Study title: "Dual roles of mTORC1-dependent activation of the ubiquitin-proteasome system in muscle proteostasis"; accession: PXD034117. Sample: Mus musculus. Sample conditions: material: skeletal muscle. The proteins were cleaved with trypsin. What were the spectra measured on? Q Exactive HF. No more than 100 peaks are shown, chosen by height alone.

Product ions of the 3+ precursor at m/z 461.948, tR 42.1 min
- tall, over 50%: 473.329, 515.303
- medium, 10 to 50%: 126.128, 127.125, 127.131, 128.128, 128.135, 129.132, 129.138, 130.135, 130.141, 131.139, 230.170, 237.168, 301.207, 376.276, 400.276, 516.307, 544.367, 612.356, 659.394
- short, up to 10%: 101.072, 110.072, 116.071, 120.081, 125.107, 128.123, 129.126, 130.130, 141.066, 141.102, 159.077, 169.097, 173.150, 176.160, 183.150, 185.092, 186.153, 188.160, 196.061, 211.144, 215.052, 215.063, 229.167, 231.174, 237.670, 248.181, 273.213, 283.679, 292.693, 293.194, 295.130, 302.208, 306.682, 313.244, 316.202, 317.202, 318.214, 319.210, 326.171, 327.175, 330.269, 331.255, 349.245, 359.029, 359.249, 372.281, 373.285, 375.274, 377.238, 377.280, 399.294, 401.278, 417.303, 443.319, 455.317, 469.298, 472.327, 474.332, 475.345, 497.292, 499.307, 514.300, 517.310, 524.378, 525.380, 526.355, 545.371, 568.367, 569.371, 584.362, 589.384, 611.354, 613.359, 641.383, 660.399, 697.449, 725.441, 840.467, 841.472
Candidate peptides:
#1 [TMT6plex]-AVDPIDAPK[TMT6plex], 99%
Modifications: a TMT 6/10/11-plex tag on the N-terminus and a TMT 6/10/11-plex tag on K9; Elemental formula: C57[13C]8H108N12[15N]2O18; Calculated monoisotopic mass: 1382.8175 Da; Share of listed intensity explained: 90%; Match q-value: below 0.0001; Observed mass: 1382.822 Da
Annotated peaks: y1+ +K[TMT6plex] at 376.276, y2+ +P at 473.329, y2++ at 237.168, y3+ +A at 544.367, y4+ +D at 659.394, b1+ +[TMT6plex]-A at 301.207, b2+ +V at 400.276, b3+ +D at 515.303, b4+ +P at 612.356, b5+ +I at 725.441, b6+ +D at 840.467, y1-NH3+ at 359.249, y2-H2O+ at 455.317, y3-H2O+ at 526.355, y4-H2O+ at 641.383, b3-H2O+ at 497.292, a1+ at 273.213, a2+ at 372.281, a4+ at 584.362, a5+ at 697.449, AP-CO internal at 141.102, AP internal at 169.097, PI-CO internal at 183.150, PI internal at 211.144, DPI internal at 326.171, tag ion at 230.170, tag reporter at 126.128, tag reporter at 127.125, tag reporter at 127.131, tag reporter at 128.123, tag reporter at 128.128, tag reporter at 128.135, tag reporter at 129.126, tag reporter at 129.132, tag reporter at 129.138, tag reporter at 130.130, tag reporter at 130.135, tag reporter at 130.141, tag reporter at 131.139, tag ion iso1 at 231.174, y2++ iso1 at 237.670, b1+ iso1 at 302.208, DPI internal iso1 at 327.175, a2+ iso1 at 373.285, y1+ iso1 at 377.280, b2+ iso1 at 401.278, y2+ iso1 at 474.332, b3+ iso1 at 516.307, b3+ iso2 at 517.310, y3+ iso1 at 545.371, b4+ iso1 at 613.359, y4+ iso1 at 660.399, b6+ iso1 at 841.472